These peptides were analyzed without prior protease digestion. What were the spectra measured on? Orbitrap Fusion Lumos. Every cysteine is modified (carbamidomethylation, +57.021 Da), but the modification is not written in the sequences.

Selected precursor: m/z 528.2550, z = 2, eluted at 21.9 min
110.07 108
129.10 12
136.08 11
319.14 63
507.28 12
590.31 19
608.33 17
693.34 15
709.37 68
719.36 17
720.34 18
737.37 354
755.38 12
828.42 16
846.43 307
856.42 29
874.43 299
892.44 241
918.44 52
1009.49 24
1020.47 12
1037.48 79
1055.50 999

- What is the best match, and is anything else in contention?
  HGRGVTEHY [99%]

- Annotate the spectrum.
  110.07 = immonium H, 136.08 = immonium Y, 319.14 = y2, 507.28 = b5, 590.31 = b6-18, 608.33 = b6, 709.37 = a7, 719.36 = b7-18, 720.34 = b7-17, 737.37 = b7, 846.43 = a8, 856.42 = b8-18, 874.43 = b8, 918.44 = y8, 1055.50 = p

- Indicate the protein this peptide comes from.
  Serine palmitoyltransferase 1 (SPTLC1, O15269, Homo sapiens), residues 285 to 293.

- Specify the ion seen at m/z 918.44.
  The peak at m/z 918.44 is the ion y8, which here means the last 8 residues (GRGVTEHY), charge 1+.

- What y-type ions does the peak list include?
  y2 and y8.

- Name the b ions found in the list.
  b5, b6, b7 and b8.